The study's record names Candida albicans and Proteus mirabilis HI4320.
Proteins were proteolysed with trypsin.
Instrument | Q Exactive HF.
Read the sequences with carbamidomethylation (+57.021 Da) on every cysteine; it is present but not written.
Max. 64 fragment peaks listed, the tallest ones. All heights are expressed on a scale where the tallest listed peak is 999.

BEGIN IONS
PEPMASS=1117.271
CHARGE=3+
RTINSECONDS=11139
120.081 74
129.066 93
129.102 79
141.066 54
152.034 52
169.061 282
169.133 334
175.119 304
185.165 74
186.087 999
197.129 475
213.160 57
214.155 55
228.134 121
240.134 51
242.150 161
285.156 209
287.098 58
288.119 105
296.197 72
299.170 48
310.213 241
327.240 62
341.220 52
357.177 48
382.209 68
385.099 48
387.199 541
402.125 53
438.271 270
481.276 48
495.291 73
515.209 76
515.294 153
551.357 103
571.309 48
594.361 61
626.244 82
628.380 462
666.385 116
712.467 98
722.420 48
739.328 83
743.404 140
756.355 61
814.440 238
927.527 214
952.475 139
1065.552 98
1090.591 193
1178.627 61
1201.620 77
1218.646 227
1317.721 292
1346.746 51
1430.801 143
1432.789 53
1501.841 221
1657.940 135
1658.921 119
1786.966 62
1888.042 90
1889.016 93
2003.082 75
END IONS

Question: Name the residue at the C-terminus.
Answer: It is arginine (R).

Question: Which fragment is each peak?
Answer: 175.119 is y1; 387.199 is y3; 515.294 is y4; 628.380 is y5; 743.404 is y6; 814.440 is y7; 927.527 is y8; 1090.591 is y9; 1218.646 is y10; 1317.721 is y11; 1430.801 is y12; 1501.841 is y13; 1657.940 is y15; 1786.966 is y16; 186.087 is b2; 285.156 is b3; 382.209 is b4; 481.276 is b5; 594.361 is b6; 722.420 is b7; 1201.620 is y10-NH3; 169.061 is b2-NH3; 169.133 is int(VP-CO); 185.165 is int(VL-CO); 197.129 is int(VP); 213.160 is int(VL); 214.155 is int(LQ-CO); 228.134 is int(QV); 242.150 is int(LQ); 287.098 is int(DNG); 288.119 is int(TEG); 296.197 is int(VPV); 310.213 is int(PVL); 341.220 is int(VLQ); 357.177 is int(QLD); 402.125 is int(DNGD); 438.271 is int(PVLQ); 551.357 is int(PVLQL); 666.385 is int(PVLQLD)

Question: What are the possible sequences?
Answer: GQVPVLQLDNGDILTEGVAIVQYLADLKPDR
Certainty: near certain

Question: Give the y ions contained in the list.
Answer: y1, y3, y4, y5, y6, y7, y8, y9, y10, y11, y12, y13, y15 and y16.